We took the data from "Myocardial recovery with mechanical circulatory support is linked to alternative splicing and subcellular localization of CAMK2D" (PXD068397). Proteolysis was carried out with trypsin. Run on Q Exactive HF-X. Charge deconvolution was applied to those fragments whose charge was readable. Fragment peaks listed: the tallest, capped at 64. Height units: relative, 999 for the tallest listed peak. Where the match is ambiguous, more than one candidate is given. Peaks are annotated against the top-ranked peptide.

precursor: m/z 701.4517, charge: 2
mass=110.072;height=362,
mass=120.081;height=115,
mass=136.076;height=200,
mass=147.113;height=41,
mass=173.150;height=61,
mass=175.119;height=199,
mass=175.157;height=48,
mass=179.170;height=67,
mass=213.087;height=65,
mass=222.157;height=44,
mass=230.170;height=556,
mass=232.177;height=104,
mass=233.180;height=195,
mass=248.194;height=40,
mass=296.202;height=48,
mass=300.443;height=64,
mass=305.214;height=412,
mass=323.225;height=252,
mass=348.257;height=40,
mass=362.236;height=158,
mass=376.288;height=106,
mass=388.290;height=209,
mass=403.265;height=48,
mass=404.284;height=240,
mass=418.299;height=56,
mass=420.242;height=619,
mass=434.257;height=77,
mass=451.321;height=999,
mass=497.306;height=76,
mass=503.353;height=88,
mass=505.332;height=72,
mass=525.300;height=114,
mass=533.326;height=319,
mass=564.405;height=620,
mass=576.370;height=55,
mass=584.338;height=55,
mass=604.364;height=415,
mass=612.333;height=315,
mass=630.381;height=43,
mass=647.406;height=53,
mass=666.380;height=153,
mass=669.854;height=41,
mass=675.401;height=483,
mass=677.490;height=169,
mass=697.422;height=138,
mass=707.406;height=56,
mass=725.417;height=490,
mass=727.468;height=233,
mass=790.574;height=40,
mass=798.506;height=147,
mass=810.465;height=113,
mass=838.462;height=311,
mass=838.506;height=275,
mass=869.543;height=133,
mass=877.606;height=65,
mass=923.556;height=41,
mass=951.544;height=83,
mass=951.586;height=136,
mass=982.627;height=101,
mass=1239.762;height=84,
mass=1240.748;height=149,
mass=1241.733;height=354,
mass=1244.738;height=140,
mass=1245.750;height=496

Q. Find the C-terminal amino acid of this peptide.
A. Lysine [K].

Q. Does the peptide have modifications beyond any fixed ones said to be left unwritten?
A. Yes. Modification(s): a TMTpro tag on the N-terminus and a TMTpro tag on K7.

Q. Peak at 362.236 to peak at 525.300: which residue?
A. Difference 163.064, in line with tyrosine (Y) (residue mass 163.063).

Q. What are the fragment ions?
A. 451.32 = y1, 564.41 = y2, 725.42 = b4, 305.21 = whole tag, 612.33 = b3, 838.51 = b5, 136.08 = imm. Y, 677.49 = y3, 362.24 = b1, 697.42 = a4, 951.59 = b6, 525.30 = b2, 497.31 = a2, 877.61 = y5, 707.41 = b4-H2O, 584.34 = a3, 790.57 = y4

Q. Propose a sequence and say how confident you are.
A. (tmtpro)-GYSLIIK(tmtpro)
Reliability: firm, 99%
Also possible: none

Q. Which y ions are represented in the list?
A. y1, y2, y3, y4 and y5.

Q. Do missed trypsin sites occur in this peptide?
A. No.

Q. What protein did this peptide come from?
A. Vascular endothelial growth factor receptor 1 (FLT1, P17948), residues 387 to 393.

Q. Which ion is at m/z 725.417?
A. The ion observed at m/z 725.417 is b4. It represents the first 4 residues (GYSL), charge 1+.